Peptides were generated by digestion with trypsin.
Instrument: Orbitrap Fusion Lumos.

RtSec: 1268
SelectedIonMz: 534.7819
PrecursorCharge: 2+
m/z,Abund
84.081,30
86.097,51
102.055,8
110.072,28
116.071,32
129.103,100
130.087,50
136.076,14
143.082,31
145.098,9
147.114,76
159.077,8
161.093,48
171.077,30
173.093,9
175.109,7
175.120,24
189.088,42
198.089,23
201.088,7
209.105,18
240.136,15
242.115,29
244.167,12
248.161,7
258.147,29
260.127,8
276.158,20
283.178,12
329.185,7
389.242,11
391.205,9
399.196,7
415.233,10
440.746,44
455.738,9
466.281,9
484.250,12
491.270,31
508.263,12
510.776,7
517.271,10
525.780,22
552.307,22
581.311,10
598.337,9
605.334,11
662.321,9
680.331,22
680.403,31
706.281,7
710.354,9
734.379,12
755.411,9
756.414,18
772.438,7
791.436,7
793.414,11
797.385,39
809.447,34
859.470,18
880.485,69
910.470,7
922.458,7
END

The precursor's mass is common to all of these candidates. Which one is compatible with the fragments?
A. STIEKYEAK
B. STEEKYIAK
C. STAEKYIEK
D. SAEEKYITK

C: STAEKYIEK.

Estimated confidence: 0.99
Peaks accounted for:
147.114 → y1
276.158 → y2
389.242 → y3
552.307 → y4
680.403 → y5
809.447 → y6
880.485 → y7
440.746 → y7²⁺
491.270 → y8²⁺
189.088 → b2
260.127 → b3
517.271 → b5
680.331 → b6
793.414 → b7
922.458 → b8
129.103 → y1-H2O
130.087 → y1-NH3
258.147 → y2-H2O
791.436 → y6-H2O
171.077 → b2-H2O
242.115 → b3-H2O
662.321 → b6-H2O
161.093 → a2
525.780 → prec-H2O²⁺
145.098 → internal TA-CO
173.093 → internal TA
201.088 → internal AE
329.185 → internal AEK
84.081 → imm K-NH3
86.097 → imm L/I
102.055 → imm E
136.076 → imm Y